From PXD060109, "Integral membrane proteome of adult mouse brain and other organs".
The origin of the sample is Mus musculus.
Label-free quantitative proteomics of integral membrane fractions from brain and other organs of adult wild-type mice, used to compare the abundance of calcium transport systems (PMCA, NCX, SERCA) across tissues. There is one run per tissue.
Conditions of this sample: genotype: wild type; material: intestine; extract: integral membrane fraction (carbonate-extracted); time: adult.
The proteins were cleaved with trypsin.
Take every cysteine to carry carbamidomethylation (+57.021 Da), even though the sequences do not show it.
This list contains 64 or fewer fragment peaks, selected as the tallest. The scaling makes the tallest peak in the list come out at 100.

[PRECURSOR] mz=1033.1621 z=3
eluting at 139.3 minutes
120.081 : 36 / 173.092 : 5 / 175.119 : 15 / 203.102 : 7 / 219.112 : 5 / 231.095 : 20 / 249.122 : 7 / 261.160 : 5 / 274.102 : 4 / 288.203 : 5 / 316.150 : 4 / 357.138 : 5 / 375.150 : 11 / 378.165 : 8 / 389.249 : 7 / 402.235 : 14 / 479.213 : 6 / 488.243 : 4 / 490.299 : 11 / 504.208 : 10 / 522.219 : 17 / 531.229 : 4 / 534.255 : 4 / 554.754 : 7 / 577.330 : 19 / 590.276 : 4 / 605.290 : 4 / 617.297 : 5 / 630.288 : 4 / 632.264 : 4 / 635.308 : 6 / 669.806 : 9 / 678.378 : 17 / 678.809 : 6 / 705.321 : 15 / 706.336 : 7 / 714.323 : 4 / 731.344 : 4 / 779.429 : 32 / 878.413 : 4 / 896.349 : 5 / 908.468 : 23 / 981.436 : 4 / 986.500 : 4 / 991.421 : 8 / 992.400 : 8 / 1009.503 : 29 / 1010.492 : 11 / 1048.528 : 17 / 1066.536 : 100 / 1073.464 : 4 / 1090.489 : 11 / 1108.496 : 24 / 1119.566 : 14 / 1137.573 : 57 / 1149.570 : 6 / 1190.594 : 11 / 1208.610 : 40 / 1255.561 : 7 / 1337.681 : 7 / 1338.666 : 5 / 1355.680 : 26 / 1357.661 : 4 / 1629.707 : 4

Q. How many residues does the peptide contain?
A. Length: 28 residues.

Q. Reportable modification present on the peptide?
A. No, none.

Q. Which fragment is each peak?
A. 120.081 = imm F | 173.092 = int. TA | 175.119 = y1 | 203.102 = a2 | 219.112 = int. FA | 231.095 = b2 | 249.122 = int. FT | 261.160 = int. IF | 274.102 = int. ASD | 288.203 = y2 | 316.150 = int. SDL | 375.150 = int. TASD | 378.165 = b3 | 389.249 = y3 | 479.213 = b4 | 490.299 = y4 | 577.330 = y5 | 678.378 = y6 | 779.429 = y7 | 908.468 = y8 | 1048.528 = y10-18 | 1066.536 = y10 | 1090.489 = b9-18 | 1108.496 = b9 | 1119.566 = y11-18 | 1137.573 = y11 | 1190.594 = y12-18 | 1208.610 = y12 | 1255.561 = b10 | 1355.680 = y13 | 1629.707 = b14

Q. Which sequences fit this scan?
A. TEFTCENLIFTASDLFAAGTETTSTTLR (0.99)

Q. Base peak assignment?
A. Identity of m/z 1066.536: y10 - the last 10 residues (GTETTSTTLR), charge 1+.

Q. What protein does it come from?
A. unspecific monooxygenase (Cyp2c66, Q5GLZ0), residues 280 to 307.

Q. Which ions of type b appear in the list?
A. b2, b3, b4, b9, b10 and b14.

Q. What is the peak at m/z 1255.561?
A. Identity of m/z 1255.561: b10 - the first 10 residues (TEFTCENLIF), charge 1+.